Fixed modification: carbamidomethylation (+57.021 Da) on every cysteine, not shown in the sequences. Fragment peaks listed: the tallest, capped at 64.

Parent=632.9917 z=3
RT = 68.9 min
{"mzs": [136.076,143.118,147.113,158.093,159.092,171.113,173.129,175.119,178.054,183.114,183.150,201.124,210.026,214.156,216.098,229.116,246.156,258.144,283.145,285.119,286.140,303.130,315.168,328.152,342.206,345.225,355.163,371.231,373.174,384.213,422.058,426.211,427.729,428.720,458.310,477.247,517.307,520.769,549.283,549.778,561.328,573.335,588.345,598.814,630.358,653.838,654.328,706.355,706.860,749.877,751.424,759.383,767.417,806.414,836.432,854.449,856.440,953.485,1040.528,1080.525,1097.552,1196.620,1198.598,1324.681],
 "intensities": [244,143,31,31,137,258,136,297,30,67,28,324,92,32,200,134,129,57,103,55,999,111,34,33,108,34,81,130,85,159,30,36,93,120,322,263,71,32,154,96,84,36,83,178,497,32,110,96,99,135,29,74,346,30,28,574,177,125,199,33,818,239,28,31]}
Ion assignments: 175.12 y1, 246.16 y2, 345.23 y3, 458.31 y4, 573.34 y5, 630.36 y6, 767.42 y7, 384.21 y7^2+, 854.45 y8, 427.73 y8^2+, 1040.53 y9, 520.77 y9^2+, 1097.55 y10, 549.28 y10^2+, 1196.62 y11, 598.81 y11^2+, 1324.68 y12, 706.36 y13^2+, 749.88 y14^2+, 806.41 y15^2+, 171.11 b2, 286.14 b3, 158.09 y1-NH3, 836.43 y8-H2O, 1080.53 y10-NH3, 653.84 y12-H2O^2+, 654.33 y12-NH3^2+, 143.12 a2, 258.14 a3, 173.13 int. LS-CO, 183.11 int. LS-H2O, 201.12 int. LS, 216.10 int. SQ, 229.12 int. DL, 285.12 int. SSQ-H2O, 303.13 int. SSQ, 315.17 int. SQV, 373.17 int. GDLS, 159.09 imm. W, 706.86 y13^2+ isotope
Ranked matches:
#1 LGDLSSQVGWSHGDLVAR (0.99)
Molecular formula: C82H129N25O27
Monoisotopic mass: 1895.9490 Da
Mass error: +2.3 ppm
Intensity explained: 78%
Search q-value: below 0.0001
Taxon: Toxoplasma gondii
Residues the ladder does not order: L1-G2

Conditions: Biological source: Toxoplasma gondii RH. Sample details: strain: RH; material: tachyzoites (purified from human foreskin fibroblasts); treatment: biotin 160 µM; time: 18 h; medium: D10 medium on human foreskin fibroblasts; extract: streptavidin pull-down of biotinylated proteins, on-bead trypsin digest. Peptides were generated by digestion with trypsin. The instrument in this experiment was Q Exactive.